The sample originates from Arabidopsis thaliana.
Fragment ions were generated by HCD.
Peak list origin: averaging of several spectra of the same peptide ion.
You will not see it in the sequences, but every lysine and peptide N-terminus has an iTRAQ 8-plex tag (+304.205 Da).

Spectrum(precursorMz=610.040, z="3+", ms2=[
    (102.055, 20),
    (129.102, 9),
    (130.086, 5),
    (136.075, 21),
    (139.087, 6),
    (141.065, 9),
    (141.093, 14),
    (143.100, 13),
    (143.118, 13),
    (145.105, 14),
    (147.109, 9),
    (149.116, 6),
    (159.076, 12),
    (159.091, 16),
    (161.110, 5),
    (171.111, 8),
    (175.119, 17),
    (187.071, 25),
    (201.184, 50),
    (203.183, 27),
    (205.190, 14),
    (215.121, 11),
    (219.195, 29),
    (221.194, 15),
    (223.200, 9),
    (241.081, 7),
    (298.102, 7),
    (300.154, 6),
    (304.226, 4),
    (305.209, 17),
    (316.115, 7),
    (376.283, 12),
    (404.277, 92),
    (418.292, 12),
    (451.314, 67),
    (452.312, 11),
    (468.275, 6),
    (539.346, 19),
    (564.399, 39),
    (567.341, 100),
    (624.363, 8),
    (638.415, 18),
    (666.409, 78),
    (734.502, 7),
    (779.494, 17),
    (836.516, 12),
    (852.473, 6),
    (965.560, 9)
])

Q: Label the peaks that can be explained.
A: imm(E) at 102.055, imm(Y) at 136.075, IG-CO internal at 143.118, GE-CO internal at 159.076, IG internal at 171.111, GE internal at 187.071, GEE-H2O internal at 298.102, IGE internal at 300.154, intact tag at 305.209, GEE internal at 316.115, a1+ at 376.283, b1+ at 404.277, y1+ at 451.314, y1+ iso1 at 452.312, a2+ at 539.346, y2+ at 564.399, b2+ at 567.341, a3+ at 638.415, b3+ at 666.409, y4+ at 734.502, b4+ at 779.494, b5+ at 836.516, b6+ at 965.560

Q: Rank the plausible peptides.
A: VYVIGEEGILK (99%)

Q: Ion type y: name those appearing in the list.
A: y1, y2 and y4.